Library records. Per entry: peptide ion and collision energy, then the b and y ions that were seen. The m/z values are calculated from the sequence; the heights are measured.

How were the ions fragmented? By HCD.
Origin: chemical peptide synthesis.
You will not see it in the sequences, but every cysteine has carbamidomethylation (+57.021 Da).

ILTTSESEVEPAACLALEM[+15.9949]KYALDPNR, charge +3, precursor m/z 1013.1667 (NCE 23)
227.175	36	b2
328.223	18	b3
386.215	60	y3
516.303	8	b5
645.345	11	b6
732.377	7	b7
861.420	16	b8
960.488	12	b9
974.985	100	y17(2+)
1039.506	80	y18(2+)
1089.040	55	y19(2+)
1089.531	90	b10
1153.561	32	y20(2+)
1197.077	89	y21(2+)
1261.599	40	y22(2+)
1305.115	37	y23(2+)
1355.639	27	y24(2+)
1406.162	38	y25(2+)

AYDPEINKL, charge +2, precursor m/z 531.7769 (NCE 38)
132.102	11	y1
235.108	75	b2
260.197	43	y2
350.135	28	b3
357.213	62	y6(2+)
374.240	63	y3
487.324	34	y4
576.230	2	b5
616.366	24	y5
713.419	100	y6
828.446	16	y7
991.509	1	y8

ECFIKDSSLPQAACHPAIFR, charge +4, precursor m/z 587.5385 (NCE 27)
175.119	1	y1
290.081	3	b2
302.184	9	y5(2+)
322.187	1	y2
423.217	94	y11(3+)
435.271	1	y3
437.149	4	b3
450.729	2	y7(2+)
460.912	3	y12(3+)
486.248	6	y8(2+)
506.309	1	y4
521.766	19	y9(2+)
550.233	2	b4
585.795	12	y10(2+)
599.974	5	y16(3+)
603.361	13	y5
634.322	100	y11(2+)
637.668	2	y17(3+)
678.328	2	b5
686.691	6	y18(3+)
690.864	1	y12(2+)
734.380	2	y13(2+)
740.420	4	y6
900.451	3	y7
967.419	8	b8
971.488	3	y8
1042.525	5	y9
1080.503	6	b9

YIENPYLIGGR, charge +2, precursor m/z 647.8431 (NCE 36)
175.119	10	y1
232.140	3	y2
277.155	30	b2
289.162	23	y3
388.227	6	y7(2+)
402.246	24	y4
406.197	6	b3
515.330	22	y5
520.240	1	b4
617.293	2	b5
678.393	16	y6
775.446	100	y7
889.489	39	y8
1018.532	72	y9
1131.616	5	y10

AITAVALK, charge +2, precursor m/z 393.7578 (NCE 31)
147.113	23	y1
185.128	31	b2
215.655	1	y4(2+)
260.197	35	y2
286.176	6	b3
301.697	1	y6(2+)
331.234	42	y3
357.213	10	b4
430.302	28	y4
456.282	9	b5
501.340	21	y5
602.387	100	y6
715.471	3	y7

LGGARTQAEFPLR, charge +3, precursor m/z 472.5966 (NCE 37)
171.113	5	b2
175.119	24	y1
193.132	2	y3(2+)
228.134	1	b3
266.666	1	y4(2+)
288.203	2	y2
342.693	1	b7(2+)
385.256	15	y3
455.272	1	b5
532.324	21	y4
556.320	1	b6
559.309	1	y9(2+)
594.828	2	y10(2+)
621.336	1	b12(2+)
623.339	21	y11(2+)
651.849	100	y12(2+)
661.367	6	y5
684.379	2	b7
732.404	8	y6
755.416	2	b8
860.462	5	y7
884.458	2	b9
961.510	7	y8
1128.580	2	b11

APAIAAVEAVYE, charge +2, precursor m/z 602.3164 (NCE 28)
148.060	43	y1
169.097	2	b2
240.134	2	b3
311.124	100	y2
353.218	8	b4
424.255	9	b5
495.293	10	b6
594.361	13	b7
723.404	23	b8
794.441	49	b9
893.509	32	b10
1056.572	3	b11

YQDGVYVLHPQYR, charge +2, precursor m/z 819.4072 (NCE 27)
175.119	7	y1
292.129	23	b2
407.156	7	b3
464.178	9	b4
538.288	10	y8(2+)
563.294	89	y4
616.333	20	y10(2+)
673.846	17	y11(2+)
700.353	60	y5
726.309	5	b6
737.875	6	y12(2+)
813.437	47	y6
825.378	6	b7
912.505	39	y7
938.462	4	b8
1075.568	100	y8
1174.637	9	y9
1231.658	13	y10
1346.685	40	y11
1463.695	5	b12

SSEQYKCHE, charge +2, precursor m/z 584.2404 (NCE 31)
148.060	11	y1
175.071	39	b2
285.119	60	y2
432.173	12	b4
432.687	13	y6(2+)
445.150	44	y3
497.208	75	y7(2+)
510.714	20	b8(2+)
540.724	80	y8(2+)
573.245	45	y4
736.308	100	y5
864.367	21	y6
883.361	15	b7
993.409	17	y7